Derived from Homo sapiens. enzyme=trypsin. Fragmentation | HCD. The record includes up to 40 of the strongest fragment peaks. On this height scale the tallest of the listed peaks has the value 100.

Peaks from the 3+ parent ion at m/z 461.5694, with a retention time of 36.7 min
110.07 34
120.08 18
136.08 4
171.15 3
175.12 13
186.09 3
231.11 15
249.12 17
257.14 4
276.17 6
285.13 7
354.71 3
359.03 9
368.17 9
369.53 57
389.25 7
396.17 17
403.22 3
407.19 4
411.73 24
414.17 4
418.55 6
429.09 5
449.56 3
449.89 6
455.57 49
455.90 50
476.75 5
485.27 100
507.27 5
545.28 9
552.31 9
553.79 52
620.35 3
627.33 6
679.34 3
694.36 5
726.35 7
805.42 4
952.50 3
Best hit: EFHFNRYLTR
Confidence in the match: 99%
Mods: none
Elemental formula: C64H91N19O16
Calculated mass: 1381.6891 Da
Precursor mass error: -2.0 ppm
Explained intensity: 87%
Bonds covered: 9 of 9
Neutral mass: 1381.686 Da
Order not shown by the fragments: none
Annotation:
110.07  Imm-H
120.08  Imm-F
136.08  Imm-Y
175.12  y1
249.12  a2
257.14  internal-FH-CO
276.17  y2
285.13  internal-FH
354.71  y5++
369.53  y8+++
389.25  y3
396.17  b3-H2O
403.22  y6-NH3++
407.19  b6-H2O++
411.73  y6++
414.17  b3
418.55  y9+++
455.57  parent-H2O+++
455.90  parent-H2O+++ isotope
476.75  y7-NH3++
485.27  y7++
545.28  y8-NH3++
552.31  y4
553.79  y8++
627.33  y9++
805.42  y6-NH3
952.50  y7-NH3